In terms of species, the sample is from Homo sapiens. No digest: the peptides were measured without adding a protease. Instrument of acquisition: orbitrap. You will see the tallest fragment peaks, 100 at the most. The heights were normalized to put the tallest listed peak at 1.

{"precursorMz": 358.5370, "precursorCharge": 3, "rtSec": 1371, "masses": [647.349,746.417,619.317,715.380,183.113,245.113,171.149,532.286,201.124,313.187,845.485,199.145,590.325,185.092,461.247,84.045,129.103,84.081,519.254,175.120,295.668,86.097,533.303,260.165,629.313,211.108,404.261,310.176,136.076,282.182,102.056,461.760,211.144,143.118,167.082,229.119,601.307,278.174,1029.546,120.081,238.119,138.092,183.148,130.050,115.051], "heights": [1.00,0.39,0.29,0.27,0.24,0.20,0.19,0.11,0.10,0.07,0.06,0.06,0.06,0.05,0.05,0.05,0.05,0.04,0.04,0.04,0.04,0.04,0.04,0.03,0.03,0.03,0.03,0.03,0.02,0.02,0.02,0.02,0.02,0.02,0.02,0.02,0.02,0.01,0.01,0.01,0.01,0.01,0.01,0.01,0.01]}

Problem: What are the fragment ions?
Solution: 84.045 Imm-E-H2O; 84.081 Imm-K-NH3; 102.056 a_1; 115.051 internal GG; 129.103 y_1-H2O; 171.149 internal VV-CO; 199.145 internal VV; 201.124 a_2; 211.108 b_2-H2O; 229.119 b_2; 295.668 y_5++; 310.176 b_3-H2O; 313.187 internal VVGG; 404.261 y_3; 533.303 y_4; 590.325 y_5; 647.349 y_6; 746.417 y_7; 845.485 y_8

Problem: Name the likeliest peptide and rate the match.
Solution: EVVVGGERTK (confident, 99%)

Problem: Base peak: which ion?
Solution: Peak at m/z 647.349, assigned y_6: the last 6 residues (GGERTK), charge 1+.